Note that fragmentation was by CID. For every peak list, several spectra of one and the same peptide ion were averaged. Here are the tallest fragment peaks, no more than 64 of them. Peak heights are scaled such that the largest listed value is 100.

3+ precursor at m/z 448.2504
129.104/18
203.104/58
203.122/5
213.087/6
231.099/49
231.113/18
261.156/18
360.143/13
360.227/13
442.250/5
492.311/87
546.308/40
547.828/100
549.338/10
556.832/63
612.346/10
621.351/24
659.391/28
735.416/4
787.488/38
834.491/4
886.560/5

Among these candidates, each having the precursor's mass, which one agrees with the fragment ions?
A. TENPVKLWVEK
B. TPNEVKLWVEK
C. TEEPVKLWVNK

C, peptide TEEPVKLWVNK.

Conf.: 99%
Annotation: y1-18 = 129.104 | a2 = 203.104 | b2-18 = 213.087 | b2 = 231.099 | y2 = 261.156 | b3 = 360.143 | y3 = 360.227 | p-18^3+ = 442.250 | y8^2+ = 492.311 | y4 = 546.308 | y9-18^2+ = 547.828 | y9^2+ = 556.832 | y10-18^2+ = 612.346 | y10^2+ = 621.351 | y5 = 659.391 | y6 = 787.488 | y7 = 886.560